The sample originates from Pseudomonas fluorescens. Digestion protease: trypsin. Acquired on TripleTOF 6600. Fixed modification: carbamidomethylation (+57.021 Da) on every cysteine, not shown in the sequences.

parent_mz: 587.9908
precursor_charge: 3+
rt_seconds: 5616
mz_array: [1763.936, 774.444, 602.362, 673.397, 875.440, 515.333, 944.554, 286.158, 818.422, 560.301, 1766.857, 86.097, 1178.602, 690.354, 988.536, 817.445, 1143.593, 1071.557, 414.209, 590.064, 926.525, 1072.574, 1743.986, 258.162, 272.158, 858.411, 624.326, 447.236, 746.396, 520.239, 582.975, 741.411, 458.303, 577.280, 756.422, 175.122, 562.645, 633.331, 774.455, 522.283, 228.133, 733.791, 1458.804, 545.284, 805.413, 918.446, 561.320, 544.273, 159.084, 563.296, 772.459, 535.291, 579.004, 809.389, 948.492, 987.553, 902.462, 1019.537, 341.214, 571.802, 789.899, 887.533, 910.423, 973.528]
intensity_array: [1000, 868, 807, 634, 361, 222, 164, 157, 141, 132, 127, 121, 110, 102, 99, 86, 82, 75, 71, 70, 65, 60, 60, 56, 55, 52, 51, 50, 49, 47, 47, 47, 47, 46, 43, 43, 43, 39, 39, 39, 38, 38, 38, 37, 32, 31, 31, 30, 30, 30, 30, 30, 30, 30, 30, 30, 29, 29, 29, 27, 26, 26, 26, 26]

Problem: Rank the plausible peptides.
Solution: {"VWQYLQGLTASGGLIR": "high, 99%"}

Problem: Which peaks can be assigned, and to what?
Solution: immonium L/I = 86.097, y1 = 175.122, int GGL = 228.133, a2 = 258.162, b2 = 286.158, b3 = 414.209, y4 = 458.303, y5 = 515.333, b4 = 577.280, y6 = 602.362, y7 = 673.397, b5 = 690.354, y8-H2O = 756.422, y8 = 774.444, b6 = 818.422, b7-NH3 = 858.411, b7 = 875.440, y9 = 887.533, y10-H2O = 926.525, y10 = 944.554, b8 = 988.536, b9-H2O = 1071.557, b10-NH3 = 1143.593, y14-H2O = 1458.804

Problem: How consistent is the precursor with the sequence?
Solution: The calculated value is m/z 587.9931, and the resulting error is -3.8 ppm.

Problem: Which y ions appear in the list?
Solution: y1, y4, y5, y6, y7, y8, y9 and y10.

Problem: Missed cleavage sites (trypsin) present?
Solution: Count: 0.

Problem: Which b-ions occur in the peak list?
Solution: b2, b3, b4, b5, b6, b7 and b8.